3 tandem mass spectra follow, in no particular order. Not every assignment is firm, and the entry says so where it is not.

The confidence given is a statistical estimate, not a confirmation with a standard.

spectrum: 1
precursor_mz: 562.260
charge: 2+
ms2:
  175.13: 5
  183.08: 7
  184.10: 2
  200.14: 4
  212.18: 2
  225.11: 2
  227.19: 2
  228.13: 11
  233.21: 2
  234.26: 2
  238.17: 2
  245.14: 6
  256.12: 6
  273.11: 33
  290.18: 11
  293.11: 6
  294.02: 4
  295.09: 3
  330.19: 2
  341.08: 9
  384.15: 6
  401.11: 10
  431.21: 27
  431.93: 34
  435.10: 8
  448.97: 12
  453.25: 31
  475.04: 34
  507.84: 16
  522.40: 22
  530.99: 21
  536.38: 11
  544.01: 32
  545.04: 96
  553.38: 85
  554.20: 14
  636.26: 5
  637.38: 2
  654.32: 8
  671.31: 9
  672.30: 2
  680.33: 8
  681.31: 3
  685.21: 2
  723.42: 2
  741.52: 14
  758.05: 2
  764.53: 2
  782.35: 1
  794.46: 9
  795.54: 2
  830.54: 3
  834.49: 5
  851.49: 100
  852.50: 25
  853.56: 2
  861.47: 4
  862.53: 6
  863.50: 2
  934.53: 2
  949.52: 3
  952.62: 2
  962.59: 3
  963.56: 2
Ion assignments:
mz,ion
175.13,y1 +R
290.18,y2 +D
453.25,y3 +Y
680.33,y5 +NL
341.08,y5++
794.46,y6 +N
851.49,y7 +G
273.11,b2 +(+57.02)-NT
330.19,b3 +G
671.31,b6 +NNL
949.52,b8 +YD
934.53,y8-H2O
256.12,b2-NH3
654.32,b6-NH3
245.14,a2
553.38,precursor-H2O++
672.30,b6 isotope
681.31,y5 isotope
795.54,y6 isotope
852.50,y7 isotope
Best match: (+57.02)-NTGNNLYDR, probability 85%
Formula: C45H70N16O18
Theoretical neutral mass: 1122.5054 Da
Neutral mass: 1122.505 Da

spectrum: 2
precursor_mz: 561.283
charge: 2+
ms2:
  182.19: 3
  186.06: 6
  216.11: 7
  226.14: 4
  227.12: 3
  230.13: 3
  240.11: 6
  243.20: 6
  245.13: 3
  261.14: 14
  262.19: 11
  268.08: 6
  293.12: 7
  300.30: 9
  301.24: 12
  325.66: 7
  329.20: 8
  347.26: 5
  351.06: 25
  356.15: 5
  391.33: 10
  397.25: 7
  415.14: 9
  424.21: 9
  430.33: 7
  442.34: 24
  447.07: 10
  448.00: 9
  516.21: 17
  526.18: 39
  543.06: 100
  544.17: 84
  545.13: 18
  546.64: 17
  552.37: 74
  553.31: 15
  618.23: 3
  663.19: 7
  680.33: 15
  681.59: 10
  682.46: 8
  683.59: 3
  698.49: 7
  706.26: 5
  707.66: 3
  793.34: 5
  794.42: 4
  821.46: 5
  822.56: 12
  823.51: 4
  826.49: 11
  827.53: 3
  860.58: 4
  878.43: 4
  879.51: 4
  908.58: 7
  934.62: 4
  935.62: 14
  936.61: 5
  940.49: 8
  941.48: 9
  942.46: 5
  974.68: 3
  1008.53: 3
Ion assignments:
mz,ion
182.19,y1 +Y
424.21,y3 +QN
680.33,y5 +QQ
793.34,y6 +L
216.11,b2 +NT
329.20,b3 +L
442.34,b4 +L
698.49,b6 +QQ
826.49,b7 +Q
940.49,b8 +N
301.24,a3
827.53,b7 isotope
Best match: NTLLQQQNY, probability 99%
Formula: C48H76N14O17
Theoretical neutral mass: 1120.5513 Da
Neutral mass: 1120.551 Da

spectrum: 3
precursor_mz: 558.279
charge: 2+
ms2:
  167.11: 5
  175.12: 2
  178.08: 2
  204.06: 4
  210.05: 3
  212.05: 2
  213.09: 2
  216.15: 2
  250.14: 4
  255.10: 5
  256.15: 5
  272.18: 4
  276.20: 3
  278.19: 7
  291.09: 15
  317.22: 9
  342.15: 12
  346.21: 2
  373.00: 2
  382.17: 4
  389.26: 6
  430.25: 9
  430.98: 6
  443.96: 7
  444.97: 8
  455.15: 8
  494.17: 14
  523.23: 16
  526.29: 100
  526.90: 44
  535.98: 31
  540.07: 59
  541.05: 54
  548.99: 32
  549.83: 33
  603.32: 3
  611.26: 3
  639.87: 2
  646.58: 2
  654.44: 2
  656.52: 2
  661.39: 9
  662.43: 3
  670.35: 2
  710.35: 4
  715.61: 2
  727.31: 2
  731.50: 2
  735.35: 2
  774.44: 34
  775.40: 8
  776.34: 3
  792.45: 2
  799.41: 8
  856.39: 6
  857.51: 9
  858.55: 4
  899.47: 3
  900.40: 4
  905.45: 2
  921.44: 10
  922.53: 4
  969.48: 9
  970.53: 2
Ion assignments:
mz,ion
317.22,y3 +GIK
661.39,y6 +SQE
774.44,y7 +I
921.44,y8 +M(+15.99)
342.15,b2 +H(+57.02)M(+15.99)
455.15,b3 +I
670.35,b5 +SQ
799.41,b6 +E
856.39,b7 +G
969.48,b8 +I
167.11,a1
548.99,precursor-H2O++
662.43,y6 isotope
775.40,y7 isotope
922.53,y8 isotope
970.53,b8 isotope
Best match: H(+57.02)M(+15.99)ISQEGIK, probability 70%; (+57.02)-HM(+15.99)ISQEGIK, probability 20%
Same sequence; the site is what is uncertain.
Neutral mass: 1114.543 Da

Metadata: The sample was taken from Saccharomyces cerevisiae. Conditions of this sample: material: Snf2-GFP affinity purification; extract: GFP nanobody pull-down, in-gel trypsin digest. Protein digestion was performed with trypsin. The instrument in this experiment was Orbitrap Fusion. The fragment scans are low resolution (about ±0.5 m/z).